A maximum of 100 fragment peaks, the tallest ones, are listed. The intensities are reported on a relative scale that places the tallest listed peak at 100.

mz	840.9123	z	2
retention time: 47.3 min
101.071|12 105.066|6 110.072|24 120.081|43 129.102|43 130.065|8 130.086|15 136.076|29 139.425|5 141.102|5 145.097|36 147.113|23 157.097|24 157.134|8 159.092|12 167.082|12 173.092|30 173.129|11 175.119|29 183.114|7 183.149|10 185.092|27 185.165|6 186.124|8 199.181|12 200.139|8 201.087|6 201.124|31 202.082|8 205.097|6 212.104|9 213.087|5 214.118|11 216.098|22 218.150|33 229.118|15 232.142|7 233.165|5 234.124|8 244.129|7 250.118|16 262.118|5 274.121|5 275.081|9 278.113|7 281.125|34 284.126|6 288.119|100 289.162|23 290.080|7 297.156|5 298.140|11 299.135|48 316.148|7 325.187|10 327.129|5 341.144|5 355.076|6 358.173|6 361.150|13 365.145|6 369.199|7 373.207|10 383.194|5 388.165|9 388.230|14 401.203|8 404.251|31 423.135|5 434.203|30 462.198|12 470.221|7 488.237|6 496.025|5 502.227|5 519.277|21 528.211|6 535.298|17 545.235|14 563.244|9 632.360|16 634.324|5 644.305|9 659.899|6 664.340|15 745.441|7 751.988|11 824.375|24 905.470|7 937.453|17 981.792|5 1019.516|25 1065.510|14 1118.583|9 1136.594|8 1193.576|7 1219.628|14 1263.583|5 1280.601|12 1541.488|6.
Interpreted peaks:
129.102,y1-H2O
130.086,y1-NH3
136.076,Y immonium
147.113,y1
157.097,a2
167.082,b2-H2O
185.092,b2
200.139,y2-H2O
201.124,y2-NH3
218.150,y2
281.125,b3-H2O
298.140,int. LDS-H2O
299.135,b3
316.148,int. LDS
365.145,int. SNY
388.165,int. NC(cam)L
404.251,y4
434.203,a4
462.198,b4
519.277,y5
545.235,b5-H2O
563.244,b5
632.360,y6
644.305,b6-H2O
745.441,y7
905.470,y8
1019.516,y9
1118.583,y10
1219.628,y11
Putative IDs:
1. PSNYTVNC(cam)LLDSVAK (90%)
PTMs: carbamidomethylation on C8
Elemental formula: C72H117N19O25S
Precursor mass error: -5.2 ppm
Matched intensity: 40%
Bond coverage: 12 of 14
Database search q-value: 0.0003
Residues the ladder does not order: P1-S2, S12-V13

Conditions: Sample: Macrostomum lignano. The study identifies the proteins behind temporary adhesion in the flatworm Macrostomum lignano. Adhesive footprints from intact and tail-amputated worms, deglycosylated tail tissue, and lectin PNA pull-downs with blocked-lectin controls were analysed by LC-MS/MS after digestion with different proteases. Recorded for this sample: strain: DV1. Digestion: trypsin. Instrument used: Q Exactive. Fragmentation used: HCD.